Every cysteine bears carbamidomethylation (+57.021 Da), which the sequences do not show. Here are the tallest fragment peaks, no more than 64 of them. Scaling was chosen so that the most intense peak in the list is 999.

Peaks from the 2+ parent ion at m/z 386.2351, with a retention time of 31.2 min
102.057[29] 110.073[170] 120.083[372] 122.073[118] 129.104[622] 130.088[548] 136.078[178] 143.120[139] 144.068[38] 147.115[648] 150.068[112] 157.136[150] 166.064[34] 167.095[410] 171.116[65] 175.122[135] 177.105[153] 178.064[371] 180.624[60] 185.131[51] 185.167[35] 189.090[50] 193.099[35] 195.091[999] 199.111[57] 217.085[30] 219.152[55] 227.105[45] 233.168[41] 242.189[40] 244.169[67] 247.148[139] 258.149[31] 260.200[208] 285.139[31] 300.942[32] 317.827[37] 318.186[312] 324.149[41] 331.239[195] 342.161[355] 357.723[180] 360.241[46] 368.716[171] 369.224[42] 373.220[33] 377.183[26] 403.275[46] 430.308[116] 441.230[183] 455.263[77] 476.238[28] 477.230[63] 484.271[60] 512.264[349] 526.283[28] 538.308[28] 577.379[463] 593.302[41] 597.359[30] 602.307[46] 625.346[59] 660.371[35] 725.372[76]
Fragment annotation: 147.115 is y1 | 260.200 is y2 | 331.239 is y3 | 430.308 is y4 | 577.379 is y5 | 357.723 is y6^2 | 195.091 is b2 | 342.161 is b3 | 441.230 is b4 | 512.264 is b5 | 129.104 is y1-H2O | 130.088 is y1-NH3 | 242.189 is y2-H2O | 324.149 is b3-H2O | 167.095 is a2 | 484.271 is a5 | 143.120 is internal-VA-CO | 157.136 is internal-AL-CO | 171.116 is internal-VA | 185.131 is internal-AL | 219.152 is internal-FV-CO | 247.148 is internal-FV | 285.139 is internal-HF | 318.186 is internal-FVA | 110.073 is imm H | 120.083 is imm F
Rank 1: GHFVALK [99%]
Formula: C37H58N10O8
Precursor error: +15.2 ppm
Share of listed intensity explained: 73%
Protein: Ribosomal RNA small subunit methyltransferase G (rsmG, A0A1D2KFJ5)
Protein positions: 167-173
Organism: Brochothrix thermosphacta
Measured neutral mass: 770.456 Da
Residues the ladder does not order: none

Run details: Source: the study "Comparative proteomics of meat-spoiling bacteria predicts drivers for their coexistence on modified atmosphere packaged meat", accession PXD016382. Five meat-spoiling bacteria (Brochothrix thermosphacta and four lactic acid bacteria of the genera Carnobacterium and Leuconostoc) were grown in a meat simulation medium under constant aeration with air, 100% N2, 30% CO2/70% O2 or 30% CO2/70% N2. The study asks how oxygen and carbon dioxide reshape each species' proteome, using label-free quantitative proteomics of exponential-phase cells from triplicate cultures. The enzyme used for digestion was trypsin. Setup: Q Exactive HF-X, HCD.